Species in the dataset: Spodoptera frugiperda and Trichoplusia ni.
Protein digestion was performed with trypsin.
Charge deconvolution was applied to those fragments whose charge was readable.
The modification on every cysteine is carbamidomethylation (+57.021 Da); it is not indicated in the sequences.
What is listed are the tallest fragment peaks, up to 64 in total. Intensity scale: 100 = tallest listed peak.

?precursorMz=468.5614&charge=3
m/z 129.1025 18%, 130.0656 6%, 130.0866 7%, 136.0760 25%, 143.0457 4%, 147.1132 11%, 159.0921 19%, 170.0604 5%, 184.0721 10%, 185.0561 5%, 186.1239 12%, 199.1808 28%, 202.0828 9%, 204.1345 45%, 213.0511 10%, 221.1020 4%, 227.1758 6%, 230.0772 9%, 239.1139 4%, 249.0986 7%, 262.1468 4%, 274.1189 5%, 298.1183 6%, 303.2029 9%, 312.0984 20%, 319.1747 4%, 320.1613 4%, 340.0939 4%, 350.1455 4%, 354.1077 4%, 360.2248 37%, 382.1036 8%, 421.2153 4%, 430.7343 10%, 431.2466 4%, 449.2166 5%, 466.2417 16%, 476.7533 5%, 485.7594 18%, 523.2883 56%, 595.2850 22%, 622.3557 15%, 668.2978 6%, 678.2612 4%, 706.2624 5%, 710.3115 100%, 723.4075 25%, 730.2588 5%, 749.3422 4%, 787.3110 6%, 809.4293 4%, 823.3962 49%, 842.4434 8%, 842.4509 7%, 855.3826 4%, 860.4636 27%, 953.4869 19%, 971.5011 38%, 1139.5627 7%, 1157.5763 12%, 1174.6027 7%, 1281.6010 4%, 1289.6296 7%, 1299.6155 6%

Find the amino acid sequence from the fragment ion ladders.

Given a precursor m/z of 468.5614 and a charge of 3+, the neutral mass equals 1402.662 Da.

y ladder as read from the C-terminus, with water plus a proton (19.018) as the base:
y1 147.1132: +128.0954 = K
y2 204.1345: +57.0213 = G
y3 303.2029: +99.0684 = V
y4 360.2248: +57.0219 = G
y5 523.2883: +163.0635 = Y
y6 622.3557: +99.0674 = V
y7 723.4075: +101.0518 = T
y8 860.4636: +137.0561 = H
y10 1174.6027: +314.1391 = a gap, perhaps Q + W
y11 1289.6296: +115.0269 = D
Between the last y ion and the whole peptide (MH+): 114.04 = N

These singly charged ions give only part of the sequence: ND<gap 314.1391>HTVYGVGK.

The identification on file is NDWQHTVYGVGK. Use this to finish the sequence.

314.1391 Da is WQ, whose residues add up to 314.138.
The peptide's calculated mass is 1402.663 Da.

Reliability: high
Ions assigned: 129.10 y1-H2O+, 130.09 y1-NH3+, 136.08 immonium Y, 147.11 y1+, 159.09 immonium W, 186.12 y2-H2O+, 202.08 a2+, 204.13 y2+, 213.05 b2-NH3+, 221.10 int(HT-H2O), 230.08 b2+, 239.11 int(HT), 262.15 y5++, 303.20 y3+, 320.16 int(VYG), 360.22 y4+, 430.73 y8++, 466.24 int(QHTV), 485.76 y9-H2O++, 523.29 y5+, 622.36 y6+, 723.41 y7+, 842.45 y8-H2O+, 860.46 y8+, 971.50 y9-NH3+, 1157.58 y10-NH3+, 1174.60 y10+, 1289.63 y11+